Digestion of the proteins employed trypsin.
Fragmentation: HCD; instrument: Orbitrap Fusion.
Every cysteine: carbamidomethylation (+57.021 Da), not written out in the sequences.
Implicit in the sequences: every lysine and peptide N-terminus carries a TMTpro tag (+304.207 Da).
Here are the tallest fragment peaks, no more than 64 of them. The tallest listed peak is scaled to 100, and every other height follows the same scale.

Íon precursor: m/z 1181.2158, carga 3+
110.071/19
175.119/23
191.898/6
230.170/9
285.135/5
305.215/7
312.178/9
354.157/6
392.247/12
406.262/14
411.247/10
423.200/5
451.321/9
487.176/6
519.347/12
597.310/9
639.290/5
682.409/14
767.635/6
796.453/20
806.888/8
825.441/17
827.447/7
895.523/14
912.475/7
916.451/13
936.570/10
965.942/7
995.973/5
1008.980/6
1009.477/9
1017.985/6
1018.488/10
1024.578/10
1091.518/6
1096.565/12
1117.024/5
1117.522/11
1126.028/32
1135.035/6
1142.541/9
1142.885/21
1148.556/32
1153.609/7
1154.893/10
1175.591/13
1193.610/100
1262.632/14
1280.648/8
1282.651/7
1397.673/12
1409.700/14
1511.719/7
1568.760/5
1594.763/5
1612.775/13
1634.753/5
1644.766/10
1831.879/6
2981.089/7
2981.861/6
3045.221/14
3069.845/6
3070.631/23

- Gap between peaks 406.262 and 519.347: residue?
  The residue matching the gap of 113.085 is leucine or isoleucine (L/I), residue mass 113.084.

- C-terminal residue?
  That is arginine (R).

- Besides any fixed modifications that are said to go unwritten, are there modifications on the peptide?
  Yes; phosphorylation on S17.

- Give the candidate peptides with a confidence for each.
  TLYNVEEEDNTPSTHFS[+79.9663]PPSSPSMVVHR 0.99

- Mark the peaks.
  110.071 (Imm-H), 175.119 (y1), 285.135 (internal HF), 305.215 (whole tag), 312.178 (y2), 406.262 (b1), 411.247 (y3), 423.200 (internal PSTH), 519.347 (b2), 597.310 (y11^2+), 682.409 (b3), 796.453 (b4), 825.441 (y7), 895.523 (b5), 912.475 (y8), 916.451 (y17-H3PO4^2+), 1008.980 (b15-H2O^2+), 1009.477 (b15-NH3^2+), 1017.985 (b15^2+), 1018.488 (b15^2+ iso1), 1091.518 (b16^2+), 1096.565 (y10), 1126.028 (b17-H3PO4^2+), 1148.556 (parent-H3PO4^3+), 1153.609 (b7), 1175.591 (y11-H2O), 1193.610 (y11), 1262.632 (y12-H3PO4), 1282.651 (b8), 1397.673 (b9), 1409.700 (y13-H3PO4), 1511.719 (b10), 1594.763 (b11-H2O), 1612.775 (b11), 1831.879 (y17-H3PO4)